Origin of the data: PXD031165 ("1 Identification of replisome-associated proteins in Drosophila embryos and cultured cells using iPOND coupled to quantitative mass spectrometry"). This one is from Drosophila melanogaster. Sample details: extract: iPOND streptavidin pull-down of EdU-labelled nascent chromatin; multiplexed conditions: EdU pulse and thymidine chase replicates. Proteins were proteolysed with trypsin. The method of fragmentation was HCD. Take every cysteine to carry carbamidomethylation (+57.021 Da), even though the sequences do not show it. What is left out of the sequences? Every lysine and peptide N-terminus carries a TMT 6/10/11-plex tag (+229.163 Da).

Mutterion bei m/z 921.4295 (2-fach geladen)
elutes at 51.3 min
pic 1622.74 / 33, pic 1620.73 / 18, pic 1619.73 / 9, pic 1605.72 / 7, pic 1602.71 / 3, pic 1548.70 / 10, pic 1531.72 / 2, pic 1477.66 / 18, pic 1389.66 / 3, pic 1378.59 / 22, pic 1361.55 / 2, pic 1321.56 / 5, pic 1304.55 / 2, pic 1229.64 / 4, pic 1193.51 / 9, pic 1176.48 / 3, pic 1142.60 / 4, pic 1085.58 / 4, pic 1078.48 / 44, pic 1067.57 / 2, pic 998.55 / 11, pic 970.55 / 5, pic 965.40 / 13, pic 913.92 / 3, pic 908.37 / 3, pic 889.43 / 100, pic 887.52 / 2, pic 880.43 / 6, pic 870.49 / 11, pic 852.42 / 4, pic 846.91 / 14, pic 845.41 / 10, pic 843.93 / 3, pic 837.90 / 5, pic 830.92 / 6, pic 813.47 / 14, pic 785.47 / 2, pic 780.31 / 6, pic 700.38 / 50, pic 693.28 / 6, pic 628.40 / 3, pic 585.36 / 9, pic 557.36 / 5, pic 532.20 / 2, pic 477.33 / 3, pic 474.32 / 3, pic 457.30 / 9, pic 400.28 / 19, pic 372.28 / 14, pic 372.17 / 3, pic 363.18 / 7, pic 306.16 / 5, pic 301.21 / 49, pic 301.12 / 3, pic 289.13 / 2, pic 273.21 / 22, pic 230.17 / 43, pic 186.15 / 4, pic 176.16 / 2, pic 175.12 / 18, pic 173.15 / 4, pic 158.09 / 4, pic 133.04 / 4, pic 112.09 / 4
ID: AVGQDLGQSGSCM[+15.9949]MR
Est. probability: 0.98
Elemental formula: C69[13C]4H125N22[15N]O26S3 | Calculated mass: 1840.8433 Da | Precursor mass error: +0.6 ppm | Backbone bonds with an ion: 14 of 14 | Residues the ladder does not order: none
Annotated peaks:
112.09 R-NH3 immonium
133.04 C(cam) immonium
158.09 y1-NH3
175.12 y1
230.17 tag ion
273.21 a1
289.13 y2-NH3
301.12 int(GQD)
301.21 b1
306.16 y2
372.28 a2
400.28 b2
457.30 b3
557.36 a4
585.36 b4
693.28 y12++
700.38 b5
780.31 y7-CH4SO
785.47 a6
813.47 b6
870.49 b7
889.43 p-CH4SO++
908.37 y8-CH4SO
965.40 y9-CH4SO
970.55 a8
998.55 b8
1067.57 b9-H2O
1078.48 y10-CH4SO
1085.58 b9
1142.60 b10
1193.51 y11-CH4SO
1229.64 b11
1321.56 y12-CH4SO
1378.59 y13-CH4SO
1389.66 b12
1477.66 y14-CH4SO